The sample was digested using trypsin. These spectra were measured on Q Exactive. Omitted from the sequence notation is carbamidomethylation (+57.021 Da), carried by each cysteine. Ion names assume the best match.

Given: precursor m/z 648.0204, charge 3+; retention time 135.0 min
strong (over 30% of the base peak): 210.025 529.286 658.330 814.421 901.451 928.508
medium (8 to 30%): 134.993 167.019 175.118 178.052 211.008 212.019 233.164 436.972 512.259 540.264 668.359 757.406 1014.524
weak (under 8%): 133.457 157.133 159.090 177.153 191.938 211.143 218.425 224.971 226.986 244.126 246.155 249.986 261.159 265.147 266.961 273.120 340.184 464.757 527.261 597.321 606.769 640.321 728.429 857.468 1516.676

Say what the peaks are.
159.090	immonium W
175.118	y1
211.143	internal PL
233.164	a2
244.126	internal SGV
246.155	y2
261.159	b2
265.147	y4^2
340.184	internal PLE
464.757	b8^2
512.259	y4-NH3
529.286	y4
540.264	internal PLEEA
640.321	y5-H2O
658.330	y5
728.429	b6
757.406	y6
814.421	y7
857.468	b7
901.451	y8
928.508	b8
1014.524	y9

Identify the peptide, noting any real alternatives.
- LFKPLEEALSGVEPWAR (confidence 99%)